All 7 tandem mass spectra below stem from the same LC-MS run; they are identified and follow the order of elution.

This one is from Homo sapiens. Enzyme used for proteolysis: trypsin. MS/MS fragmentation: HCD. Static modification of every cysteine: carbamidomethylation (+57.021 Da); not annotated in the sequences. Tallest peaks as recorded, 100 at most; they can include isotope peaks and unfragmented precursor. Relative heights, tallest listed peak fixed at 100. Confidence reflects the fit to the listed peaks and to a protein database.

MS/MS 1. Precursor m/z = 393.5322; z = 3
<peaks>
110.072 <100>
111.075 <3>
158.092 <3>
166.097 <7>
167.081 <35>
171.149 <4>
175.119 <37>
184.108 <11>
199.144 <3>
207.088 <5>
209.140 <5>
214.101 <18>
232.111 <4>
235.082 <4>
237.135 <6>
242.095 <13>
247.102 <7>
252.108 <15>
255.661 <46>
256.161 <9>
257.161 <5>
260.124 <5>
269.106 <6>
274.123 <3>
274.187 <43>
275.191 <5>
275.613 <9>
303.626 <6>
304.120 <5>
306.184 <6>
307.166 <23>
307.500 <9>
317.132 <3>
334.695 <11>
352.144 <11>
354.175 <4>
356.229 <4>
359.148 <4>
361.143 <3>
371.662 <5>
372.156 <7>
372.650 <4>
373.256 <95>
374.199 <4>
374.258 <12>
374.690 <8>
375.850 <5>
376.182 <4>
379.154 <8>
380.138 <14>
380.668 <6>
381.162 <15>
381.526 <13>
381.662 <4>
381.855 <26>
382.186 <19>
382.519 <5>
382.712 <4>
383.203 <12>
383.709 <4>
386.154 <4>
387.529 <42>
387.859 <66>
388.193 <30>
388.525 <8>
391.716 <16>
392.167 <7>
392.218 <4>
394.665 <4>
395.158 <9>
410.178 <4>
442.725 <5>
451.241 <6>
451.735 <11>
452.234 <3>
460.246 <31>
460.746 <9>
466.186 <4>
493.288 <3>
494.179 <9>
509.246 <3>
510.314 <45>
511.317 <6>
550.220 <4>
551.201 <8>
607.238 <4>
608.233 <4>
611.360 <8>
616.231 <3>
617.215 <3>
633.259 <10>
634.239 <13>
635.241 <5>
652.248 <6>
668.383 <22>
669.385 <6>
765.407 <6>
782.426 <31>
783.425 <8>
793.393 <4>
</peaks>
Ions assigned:
m/z 110.072: imm(H)
m/z 111.075: imm(H) isotope
m/z 158.092: y_1-NH3
m/z 171.149: VV-CO internal
m/z 175.119: y_1
m/z 199.144: VV internal
m/z 209.140: HV-CO internal
m/z 232.111: a_2
m/z 237.135: HV internal
m/z 242.095: b_2-H2O
m/z 247.102: b_4-H2O++
m/z 252.108: HN internal
m/z 255.661: y_4++
m/z 256.161: y_4++ isotope
m/z 257.161: y_2-NH3
m/z 269.106: MH internal
m/z 274.187: y_2
m/z 275.191: y_2 isotope
m/z 275.613: b_5-H2O++
m/z 306.184: y_5++
m/z 307.166: y_8+++
m/z 307.500: y_8+++ isotope
m/z 334.695: y_6++
m/z 356.229: y_3-NH3
m/z 373.256: y_3
m/z 374.258: y_3 isotope
m/z 379.154: b_3-H2O
m/z 380.138: b_3-NH3
m/z 382.712: y_7-H2O++
m/z 383.203: y_7-NH3++
m/z 383.709: y_7-NH3++ isotope
m/z 387.529: prec-H2O+++
m/z 387.859: prec-NH3+++
m/z 388.193: prec-NH3+++ isotope
m/z 388.525: prec-NH3+++ 2nd isotope
m/z 391.716: y_7++
m/z 392.218: y_7++ isotope
m/z 395.158: b_7-NH3++
m/z 410.178: HNGT internal
m/z 451.241: y_8-H2O++
m/z 451.735: y_8-NH3++
m/z 452.234: y_8-NH3++ isotope
m/z 460.246: y_8++
m/z 460.746: y_8++ isotope
m/z 493.288: y_4-NH3
m/z 494.179: b_4-NH3
m/z 510.314: y_4
m/z 511.317: y_4 isotope
m/z 550.220: b_5-H2O
m/z 551.201: b_5-NH3
m/z 611.360: y_5
m/z 652.248: b_6-NH3
m/z 668.383: y_6
m/z 669.385: y_6 isotope
m/z 765.407: y_7-NH3
m/z 782.426: y_7
m/z 783.425: y_7 isotope
Possible identities:
  QMHNGTHVVR 0.99
PTMs: none

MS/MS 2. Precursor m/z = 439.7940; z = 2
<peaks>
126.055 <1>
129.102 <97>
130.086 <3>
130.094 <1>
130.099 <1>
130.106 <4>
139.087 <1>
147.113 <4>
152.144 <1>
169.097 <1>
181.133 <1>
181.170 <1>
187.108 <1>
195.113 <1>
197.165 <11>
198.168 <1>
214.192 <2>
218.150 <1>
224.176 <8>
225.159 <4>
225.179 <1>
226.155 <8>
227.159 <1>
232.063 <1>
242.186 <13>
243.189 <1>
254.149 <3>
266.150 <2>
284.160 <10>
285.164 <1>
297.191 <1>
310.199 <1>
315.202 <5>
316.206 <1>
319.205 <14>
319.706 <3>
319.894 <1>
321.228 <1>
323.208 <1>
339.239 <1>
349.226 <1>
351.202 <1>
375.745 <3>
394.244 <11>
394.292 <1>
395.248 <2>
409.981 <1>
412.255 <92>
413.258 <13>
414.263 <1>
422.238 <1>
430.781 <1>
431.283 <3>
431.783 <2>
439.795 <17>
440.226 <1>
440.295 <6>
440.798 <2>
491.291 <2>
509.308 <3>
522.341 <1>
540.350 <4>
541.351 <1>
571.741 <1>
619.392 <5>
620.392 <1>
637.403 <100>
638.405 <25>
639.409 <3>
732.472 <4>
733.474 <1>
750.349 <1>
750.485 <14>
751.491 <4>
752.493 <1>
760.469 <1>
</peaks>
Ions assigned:
m/z 129.102: y_1-H2O
m/z 130.086: y_1-NH3
m/z 147.113: y_1
m/z 169.097: PA internal
m/z 195.113: PP internal
m/z 214.192: a_2
m/z 218.150: y_2
m/z 224.176: b_2-H2O
m/z 225.159: b_2-NH3
m/z 225.179: b_2-H2O isotope
m/z 226.155: PK internal
m/z 227.159: PK internal isotope
m/z 242.186: b_2
m/z 243.189: b_2 isotope
m/z 266.150: PPA internal
m/z 297.191: y_3-H2O
m/z 315.202: y_3
m/z 316.206: y_3 isotope
m/z 319.205: y_6++
m/z 319.706: y_6++ isotope
m/z 321.228: b_3-H2O
m/z 323.208: PKP internal
m/z 339.239: b_3
m/z 375.745: y_7++
m/z 394.244: y_4-H2O
m/z 395.248: y_4-H2O isotope
m/z 412.255: y_4
m/z 413.258: y_4 isotope
m/z 414.263: y_4 2nd isotope
m/z 431.283: prec-NH3++
m/z 431.783: prec-NH3++ isotope
m/z 439.795: prec++
m/z 440.295: prec++ isotope
m/z 440.798: prec++ 2nd isotope
m/z 540.350: y_5
m/z 541.351: y_5 isotope
m/z 637.403: y_6
m/z 638.405: y_6 isotope
m/z 639.409: y_6 2nd isotope
m/z 732.472: b_7
m/z 733.474: b_7 isotope
m/z 750.485: y_7
m/z 751.491: y_7 isotope
m/z 752.493: y_7 2nd isotope
Possible identities:
  KLPKPPAK 0.99
PTMs: none

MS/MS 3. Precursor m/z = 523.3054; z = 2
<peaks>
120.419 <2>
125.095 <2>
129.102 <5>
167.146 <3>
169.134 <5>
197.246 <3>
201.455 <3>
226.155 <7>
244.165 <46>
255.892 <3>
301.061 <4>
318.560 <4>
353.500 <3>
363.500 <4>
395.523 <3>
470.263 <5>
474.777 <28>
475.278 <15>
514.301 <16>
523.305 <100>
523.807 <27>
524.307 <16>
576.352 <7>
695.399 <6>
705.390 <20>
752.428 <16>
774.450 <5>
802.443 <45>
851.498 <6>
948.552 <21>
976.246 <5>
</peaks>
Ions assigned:
m/z 129.102: y_1-H2O
m/z 226.155: y_2-H2O
m/z 244.165: y_2
m/z 470.263: y_4
m/z 474.777: y_9++
m/z 475.278: y_9++ isotope
m/z 514.301: prec-H2O++
m/z 523.305: prec++
m/z 523.807: prec++ isotope
m/z 524.307: prec++ 2nd isotope
m/z 576.352: b_6
m/z 695.399: y_6
m/z 752.428: y_7
m/z 774.450: a_8
m/z 802.443: b_8
m/z 851.498: y_8
m/z 948.552: y_9
Possible identities:
  PPVGPKPEPK 0.99
PTMs: none

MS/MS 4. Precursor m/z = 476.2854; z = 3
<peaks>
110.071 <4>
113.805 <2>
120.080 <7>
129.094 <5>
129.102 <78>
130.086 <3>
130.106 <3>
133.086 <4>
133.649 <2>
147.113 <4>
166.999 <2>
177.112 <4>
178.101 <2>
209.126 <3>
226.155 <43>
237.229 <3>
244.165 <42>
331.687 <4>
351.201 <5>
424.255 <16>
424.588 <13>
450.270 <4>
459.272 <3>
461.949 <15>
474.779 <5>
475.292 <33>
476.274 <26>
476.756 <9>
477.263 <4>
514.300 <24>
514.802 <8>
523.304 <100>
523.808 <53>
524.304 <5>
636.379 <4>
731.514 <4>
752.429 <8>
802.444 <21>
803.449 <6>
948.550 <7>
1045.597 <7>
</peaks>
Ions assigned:
m/z 129.102: a_1
m/z 130.086: y_1-NH3
m/z 130.106: a_1 isotope
m/z 147.113: y_1
m/z 178.101: y_3-H2O++
m/z 226.155: a_2
m/z 244.165: y_2
m/z 351.201: PPVG internal
m/z 424.255: y_12+++
m/z 424.588: y_12+++ isotope
m/z 514.300: y_10-H2O++
m/z 514.802: y_10-H2O++ isotope
m/z 523.304: y_10++
m/z 523.808: y_10++ isotope
m/z 752.429: y_7
m/z 948.550: y_9
m/z 1045.597: y_10
Possible identities:
  [+43.0058]-LPKPPVGPKPEPK 0.90
PTMs: carbamylation on the N-terminus

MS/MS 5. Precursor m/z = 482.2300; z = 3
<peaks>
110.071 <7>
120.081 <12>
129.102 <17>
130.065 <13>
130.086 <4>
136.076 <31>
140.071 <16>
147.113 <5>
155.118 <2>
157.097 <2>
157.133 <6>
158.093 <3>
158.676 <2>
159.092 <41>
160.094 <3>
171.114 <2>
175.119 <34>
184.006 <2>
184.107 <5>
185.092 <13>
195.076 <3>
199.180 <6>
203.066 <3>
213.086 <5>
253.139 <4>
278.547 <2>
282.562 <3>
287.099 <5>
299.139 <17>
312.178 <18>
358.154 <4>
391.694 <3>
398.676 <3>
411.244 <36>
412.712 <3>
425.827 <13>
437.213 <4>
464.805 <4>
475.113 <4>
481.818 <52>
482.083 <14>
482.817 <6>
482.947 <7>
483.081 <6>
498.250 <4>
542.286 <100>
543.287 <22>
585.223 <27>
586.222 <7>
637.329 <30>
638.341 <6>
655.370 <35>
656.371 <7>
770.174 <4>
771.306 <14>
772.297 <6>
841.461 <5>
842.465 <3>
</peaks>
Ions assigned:
m/z 110.071: imm(H)
m/z 158.093: y_1-NH3
m/z 159.092: imm(W)
m/z 160.094: imm(W) isotope
m/z 175.119: y_1
m/z 203.066: SD internal
m/z 213.086: b_2-NH3
m/z 287.099: DGN internal
m/z 312.178: y_2
m/z 358.154: GNW internal
m/z 411.244: y_3
m/z 412.712: y_6-NH3++
m/z 498.250: y_8-NH3++
m/z 542.286: y_4
m/z 543.287: y_4 isotope
m/z 585.223: b_6-H2O
m/z 586.222: b_6-H2O isotope
m/z 638.341: y_5-NH3
m/z 655.370: y_5
m/z 656.371: y_5 isotope
m/z 771.306: b_7-H2O
m/z 772.297: b_7-NH3
Possible identities:
  QTSDGNWLMVHR selected as M+1 0.90
PTMs: none

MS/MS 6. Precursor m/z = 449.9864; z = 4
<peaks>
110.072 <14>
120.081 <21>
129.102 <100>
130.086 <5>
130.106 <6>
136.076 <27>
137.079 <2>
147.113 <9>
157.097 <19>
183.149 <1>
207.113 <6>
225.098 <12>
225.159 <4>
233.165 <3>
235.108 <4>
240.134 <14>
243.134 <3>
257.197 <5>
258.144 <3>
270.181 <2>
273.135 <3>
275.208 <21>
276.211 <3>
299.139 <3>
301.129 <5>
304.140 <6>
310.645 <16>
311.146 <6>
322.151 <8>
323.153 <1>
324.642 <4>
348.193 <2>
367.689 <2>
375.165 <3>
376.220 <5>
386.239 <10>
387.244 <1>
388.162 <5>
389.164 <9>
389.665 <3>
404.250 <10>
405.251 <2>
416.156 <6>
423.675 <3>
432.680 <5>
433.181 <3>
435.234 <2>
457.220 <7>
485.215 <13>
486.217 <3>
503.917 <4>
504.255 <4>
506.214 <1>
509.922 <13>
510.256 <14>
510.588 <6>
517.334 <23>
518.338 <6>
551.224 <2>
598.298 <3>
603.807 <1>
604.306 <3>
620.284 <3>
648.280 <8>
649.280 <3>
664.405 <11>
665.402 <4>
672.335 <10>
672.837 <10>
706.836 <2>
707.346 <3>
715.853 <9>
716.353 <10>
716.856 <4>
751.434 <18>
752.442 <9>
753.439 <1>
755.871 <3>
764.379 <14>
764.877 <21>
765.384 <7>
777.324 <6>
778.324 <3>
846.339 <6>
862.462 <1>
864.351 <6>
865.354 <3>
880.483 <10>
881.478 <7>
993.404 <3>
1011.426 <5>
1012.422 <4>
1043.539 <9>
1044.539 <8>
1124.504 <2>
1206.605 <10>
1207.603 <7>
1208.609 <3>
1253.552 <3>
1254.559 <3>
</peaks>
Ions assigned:
m/z 110.072: imm(H)
m/z 120.081: imm(F)
m/z 129.102: a_2
m/z 130.086: y_1-NH3
m/z 130.106: a_2 isotope
m/z 136.076: imm(Y)
m/z 137.079: imm(Y) isotope
m/z 147.113: y_1
m/z 157.097: b_2
m/z 207.113: SF-CO internal
m/z 225.098: SH internal
m/z 235.108: SF internal
m/z 240.134: EK-H2O internal
m/z 243.134: LE internal
m/z 257.197: y_2-H2O
m/z 258.144: EK internal
m/z 270.181: b_3
m/z 273.135: HY-CO internal
m/z 275.208: y_2
m/z 276.211: y_2 isotope
m/z 301.129: HY internal
m/z 304.140: PSH-H2O internal
m/z 322.151: PSH internal
m/z 323.153: PSH internal isotope
m/z 348.193: SFL internal
m/z 376.220: y_6++
m/z 386.239: y_3-H2O
m/z 387.244: y_3-H2O isotope
m/z 388.162: SHY internal
m/z 404.250: y_3
m/z 405.251: y_3 isotope
m/z 435.234: LPSH internal
m/z 485.215: PSHY internal
m/z 486.217: PSHY internal isotope
m/z 509.922: y_12+++
m/z 510.256: y_12+++ isotope
m/z 510.588: y_12+++ 2nd isotope
m/z 517.334: y_4
m/z 518.338: y_4 isotope
m/z 551.224: SHYY internal
m/z 603.807: y_9++
m/z 648.280: PSHYY internal
m/z 649.280: PSHYY internal isotope
m/z 664.405: y_5
m/z 672.335: y_10++
m/z 672.837: y_10++ isotope
m/z 715.853: y_11++
m/z 716.353: y_11++ isotope
m/z 716.856: y_11++ 2nd isotope
m/z 751.434: y_6
m/z 752.442: y_6 isotope
m/z 753.439: y_6 2nd isotope
m/z 755.871: y_12-NH3++
m/z 764.379: y_12++
m/z 764.877: y_12++ isotope
m/z 765.384: y_12++ 2nd isotope
m/z 777.324: PSHYYE internal
m/z 778.324: PSHYYE internal isotope
m/z 862.462: y_7-H2O
m/z 880.483: y_7
m/z 1043.539: y_8
m/z 1044.539: y_8 isotope
m/z 1206.605: y_9
m/z 1207.603: y_9 isotope
m/z 1208.609: y_9 2nd isotope
Possible identities:
  GVLPSHYYESFLEKK 0.99
PTMs: none

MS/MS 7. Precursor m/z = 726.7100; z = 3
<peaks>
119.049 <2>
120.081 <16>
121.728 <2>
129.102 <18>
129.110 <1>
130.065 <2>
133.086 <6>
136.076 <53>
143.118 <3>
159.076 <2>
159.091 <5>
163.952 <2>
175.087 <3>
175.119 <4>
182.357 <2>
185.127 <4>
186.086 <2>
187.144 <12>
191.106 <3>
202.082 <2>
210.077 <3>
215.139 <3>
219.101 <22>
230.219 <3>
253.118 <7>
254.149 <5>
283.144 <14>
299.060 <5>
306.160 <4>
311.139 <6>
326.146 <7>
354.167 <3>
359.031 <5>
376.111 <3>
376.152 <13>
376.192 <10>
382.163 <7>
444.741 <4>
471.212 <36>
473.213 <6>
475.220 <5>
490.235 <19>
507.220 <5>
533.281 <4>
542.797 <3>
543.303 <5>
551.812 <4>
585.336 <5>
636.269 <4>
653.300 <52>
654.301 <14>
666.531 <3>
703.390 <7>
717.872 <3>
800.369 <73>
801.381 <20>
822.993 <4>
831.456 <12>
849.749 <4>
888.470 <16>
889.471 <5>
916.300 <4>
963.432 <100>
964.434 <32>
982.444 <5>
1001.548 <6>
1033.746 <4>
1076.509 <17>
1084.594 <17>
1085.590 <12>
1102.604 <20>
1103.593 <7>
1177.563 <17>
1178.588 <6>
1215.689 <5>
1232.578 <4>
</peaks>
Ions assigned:
m/z 120.081: imm(F)
m/z 136.076: imm(Y)
m/z 159.091: imm(W)
m/z 175.119: y_1
m/z 186.086: QG internal
m/z 187.144: LT-CO internal
m/z 202.082: NS internal
m/z 215.139: LT internal
m/z 283.144: YF-CO internal
m/z 311.139: YF internal
m/z 376.192: y_3
m/z 444.741: b_8++
m/z 473.213: y_4-NH3
m/z 490.235: y_4
m/z 533.281: b_4
m/z 542.797: b_10-H2O++
m/z 543.303: b_10-NH3++
m/z 551.812: b_10++
m/z 636.269: y_5-NH3
m/z 653.300: y_5
m/z 654.301: y_5 isotope
m/z 703.390: b_6
m/z 800.369: y_6
m/z 831.456: b_7
m/z 888.470: b_8
m/z 889.471: b_8 isotope
m/z 963.432: y_7
m/z 964.434: y_7 isotope
m/z 1001.548: b_9
m/z 1076.509: y_8
m/z 1084.594: b_10-H2O
m/z 1085.590: b_10-H2O isotope
m/z 1102.604: b_10
m/z 1177.563: y_9
m/z 1215.689: b_11
Possible identities:
  KFWAGLQGLTIYFYNSNR 0.99
PTMs: none